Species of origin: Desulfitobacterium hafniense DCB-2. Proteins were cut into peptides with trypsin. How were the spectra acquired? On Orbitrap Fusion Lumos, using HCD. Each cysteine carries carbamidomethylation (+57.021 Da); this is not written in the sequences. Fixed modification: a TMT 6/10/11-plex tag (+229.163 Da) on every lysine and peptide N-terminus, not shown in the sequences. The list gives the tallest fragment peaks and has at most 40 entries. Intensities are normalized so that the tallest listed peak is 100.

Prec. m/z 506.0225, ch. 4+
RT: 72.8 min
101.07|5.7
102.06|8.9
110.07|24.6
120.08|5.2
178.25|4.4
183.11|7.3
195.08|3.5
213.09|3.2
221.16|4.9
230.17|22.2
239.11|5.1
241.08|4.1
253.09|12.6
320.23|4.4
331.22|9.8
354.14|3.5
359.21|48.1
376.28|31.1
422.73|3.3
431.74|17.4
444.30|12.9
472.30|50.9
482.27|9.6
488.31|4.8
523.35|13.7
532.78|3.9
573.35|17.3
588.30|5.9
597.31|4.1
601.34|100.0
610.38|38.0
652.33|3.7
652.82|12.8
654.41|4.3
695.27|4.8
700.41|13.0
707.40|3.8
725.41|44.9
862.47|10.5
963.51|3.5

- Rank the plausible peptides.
  EIEVQETTHDSFK
Probability: 99%
Also possible: none

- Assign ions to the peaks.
  376.28 y1 | 523.35 y2 | 610.38 y3 | 725.41 y4 | 862.47 y5 | 431.74 y5++ | 963.51 y6 | 532.78 y7++ | 597.31 y8++ | 359.21 b1 | 472.30 b2 | 601.34 b3 | 700.41 b4 | 707.40 y4-H2O | 422.73 y5-H2O++ | 588.30 y8-H2O++ | 652.33 y9-H2O++ | 652.82 y9-NH3++ | 331.22 a1 | 444.30 a2 | 573.35 a3 | 239.11 internal-TH | 253.09 internal-HD | 354.14 internal-THD | 101.07 immonium Q | 102.06 immonium E | 110.07 immonium H | 120.08 immonium F | 230.17 cleaved tag

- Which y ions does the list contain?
  y1, y2, y3, y4, y5, y6, y7 and y8.

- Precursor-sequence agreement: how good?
  With a calculated m/z of 506.0202, the error comes to +4.5 ppm.